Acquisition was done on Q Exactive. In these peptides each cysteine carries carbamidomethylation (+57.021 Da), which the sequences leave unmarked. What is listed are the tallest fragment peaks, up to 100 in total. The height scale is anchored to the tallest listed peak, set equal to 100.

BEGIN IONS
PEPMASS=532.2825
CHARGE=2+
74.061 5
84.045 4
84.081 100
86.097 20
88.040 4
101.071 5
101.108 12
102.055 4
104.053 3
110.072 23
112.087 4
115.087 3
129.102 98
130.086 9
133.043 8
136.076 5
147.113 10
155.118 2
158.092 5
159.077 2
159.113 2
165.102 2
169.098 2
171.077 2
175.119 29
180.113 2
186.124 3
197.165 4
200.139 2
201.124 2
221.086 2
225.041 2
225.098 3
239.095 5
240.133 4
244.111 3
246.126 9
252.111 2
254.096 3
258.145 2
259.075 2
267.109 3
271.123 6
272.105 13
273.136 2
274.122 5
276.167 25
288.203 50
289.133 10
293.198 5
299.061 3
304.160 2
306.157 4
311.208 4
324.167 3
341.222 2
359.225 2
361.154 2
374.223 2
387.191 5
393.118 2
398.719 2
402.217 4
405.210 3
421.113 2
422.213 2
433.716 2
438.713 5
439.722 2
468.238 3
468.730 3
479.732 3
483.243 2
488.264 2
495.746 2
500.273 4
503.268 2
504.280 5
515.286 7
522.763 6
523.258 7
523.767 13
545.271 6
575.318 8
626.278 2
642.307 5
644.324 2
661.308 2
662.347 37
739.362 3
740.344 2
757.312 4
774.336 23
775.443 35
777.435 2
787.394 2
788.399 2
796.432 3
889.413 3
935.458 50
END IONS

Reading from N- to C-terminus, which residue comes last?
The residue is arginine (R).

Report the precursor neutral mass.
The m/z less the proton mass (1.00728), all multiplied by 2, is 1062.550 Da.

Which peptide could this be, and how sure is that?
KCISAVETR (prob. 99%)

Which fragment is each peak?
y1 at 175.119, y2 at 276.167, y3 at 405.210, y4 at 504.280, y5 at 575.318, y6 at 662.347, y8 at 935.458, y8^2 at 468.238, b2 at 289.133, b3 at 402.217, b7 at 788.399, y1-NH3 at 158.092, b2-H2O at 271.123, b2-NH3 at 272.105, a1 at 101.108, a3 at 374.223, precursor-NH3^2 at 523.767, int. SAV-H2O at 240.133, int. SAV at 258.145, int. CIS at 361.154, int. SAVE at 387.191, Imm-T at 74.061, Imm-E-H2O at 84.045, Imm-K-NH3 at 84.081, Imm-L/I at 86.097, Imm-E at 102.055, Imm-R-NH3 at 112.087, Imm-C(cam) at 133.043

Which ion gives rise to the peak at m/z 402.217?
m/z 402.217 represents b3, namely the first 3 residues (KCI), charge 1+.

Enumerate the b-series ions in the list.
b2, b3 and b7.

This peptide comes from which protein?
Rho GTPase-activating protein 10 (ARHGAP10, A1A4S6), residues 401 to 409.